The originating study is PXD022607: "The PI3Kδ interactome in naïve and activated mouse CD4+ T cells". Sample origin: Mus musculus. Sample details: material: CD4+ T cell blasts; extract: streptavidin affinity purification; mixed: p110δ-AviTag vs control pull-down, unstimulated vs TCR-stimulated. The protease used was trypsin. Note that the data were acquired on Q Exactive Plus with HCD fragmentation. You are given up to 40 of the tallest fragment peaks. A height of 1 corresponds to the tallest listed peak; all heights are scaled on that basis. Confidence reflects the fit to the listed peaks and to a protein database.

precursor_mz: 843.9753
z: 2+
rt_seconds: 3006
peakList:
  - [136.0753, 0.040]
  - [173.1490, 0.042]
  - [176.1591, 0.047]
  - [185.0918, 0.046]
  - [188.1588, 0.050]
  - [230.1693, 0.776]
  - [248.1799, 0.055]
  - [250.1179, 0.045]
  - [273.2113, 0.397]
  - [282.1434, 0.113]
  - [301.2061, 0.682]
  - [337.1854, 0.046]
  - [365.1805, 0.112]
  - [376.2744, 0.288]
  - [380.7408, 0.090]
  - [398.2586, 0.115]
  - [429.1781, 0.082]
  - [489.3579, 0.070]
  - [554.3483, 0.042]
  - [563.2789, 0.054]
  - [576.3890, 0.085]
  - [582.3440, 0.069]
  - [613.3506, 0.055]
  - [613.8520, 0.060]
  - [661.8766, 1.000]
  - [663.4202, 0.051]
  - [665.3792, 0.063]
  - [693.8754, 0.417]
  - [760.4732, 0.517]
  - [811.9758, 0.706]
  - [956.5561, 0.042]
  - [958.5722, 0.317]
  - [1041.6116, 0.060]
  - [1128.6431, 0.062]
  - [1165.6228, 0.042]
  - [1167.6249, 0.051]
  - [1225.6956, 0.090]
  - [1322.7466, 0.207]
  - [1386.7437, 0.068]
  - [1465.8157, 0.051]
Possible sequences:
  (tmt)-APPSM(ox)PTPSSLK(tmt)	99%
Modified residues: a TMT 6/10/11-plex tag on the N-terminus, oxidation on M5 and a TMT 6/10/11-plex tag on K12 | Molecular formula: C69[13C]8H129N15[15N]2O22S | Calculated monoisotopic mass: 1685.9428 Da | Precursor mass error: -4.0 ppm | Intensity explained: 88% | Backbone bonds with an ion: 9 of 11 | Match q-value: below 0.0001 | Source protein: SURP and G-patch domain-containing protein 1 (Sugp1, Q8CH02) | Location: 108-119 | Stretches of unproven order: P3-S4, P6-T7
Peak labels:
376.27: y1
489.36: y2
576.39: y3
663.42: y4
760.47: y5
958.57: y7
1386.74: y11
693.88: y11^2
301.21: b1
398.26: b2
582.34: b4
1041.61: y8-CH4SO
1128.64: y9-CH4SO
1225.70: y10-CH4SO
1322.75: y11-CH4SO
661.88: y11-CH4SO^2
665.38: b5-CH4SO
273.21: a1
554.35: a4
811.98: precursor-CH4SO^2
185.09: int. PS
282.14: int. PPS
429.18: int. PPSM(ox)
230.17: cleaved tag